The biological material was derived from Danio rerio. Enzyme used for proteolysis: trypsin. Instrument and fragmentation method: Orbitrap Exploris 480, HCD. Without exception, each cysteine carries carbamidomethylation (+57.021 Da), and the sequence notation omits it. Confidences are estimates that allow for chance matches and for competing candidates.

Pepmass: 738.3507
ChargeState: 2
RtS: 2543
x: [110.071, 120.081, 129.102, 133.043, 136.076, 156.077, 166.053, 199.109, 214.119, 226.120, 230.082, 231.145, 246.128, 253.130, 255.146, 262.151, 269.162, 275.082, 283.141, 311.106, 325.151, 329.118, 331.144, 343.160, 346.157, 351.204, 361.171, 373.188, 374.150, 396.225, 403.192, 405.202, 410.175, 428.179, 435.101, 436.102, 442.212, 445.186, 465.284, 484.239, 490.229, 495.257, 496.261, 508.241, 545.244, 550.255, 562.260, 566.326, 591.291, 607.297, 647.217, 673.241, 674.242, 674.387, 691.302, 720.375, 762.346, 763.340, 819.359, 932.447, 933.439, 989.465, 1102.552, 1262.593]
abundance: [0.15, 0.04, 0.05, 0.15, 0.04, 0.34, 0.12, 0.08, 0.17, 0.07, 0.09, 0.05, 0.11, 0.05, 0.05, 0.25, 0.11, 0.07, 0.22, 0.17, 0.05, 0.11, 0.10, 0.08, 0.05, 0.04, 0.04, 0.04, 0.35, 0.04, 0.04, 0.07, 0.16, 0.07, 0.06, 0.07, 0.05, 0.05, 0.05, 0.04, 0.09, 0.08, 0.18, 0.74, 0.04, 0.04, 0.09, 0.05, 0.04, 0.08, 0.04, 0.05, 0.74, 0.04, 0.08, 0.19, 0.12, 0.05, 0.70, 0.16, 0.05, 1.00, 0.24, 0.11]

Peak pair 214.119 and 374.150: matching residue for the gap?
The residue matching the gap of 160.031 is cysteine (C) with carbamidomethylation, residue mass 160.031.

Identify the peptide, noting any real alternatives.
VNCIGIGAENADSR - secure, 99%

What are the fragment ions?
133.043,imm. C(cam)
214.119,b2
262.151,y2
331.144,internal CIG
346.157,a3
374.150,b3
445.186,internal NCIG
562.260,y5
691.302,y6
762.346,y7
819.359,y8
932.447,y9
989.465,y10
1102.552,y11
1262.593,y12

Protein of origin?
Uncharacterized protein col6a3 isoform X1 (col6a3, A0AC58GGD6), residues 12141 to 12154.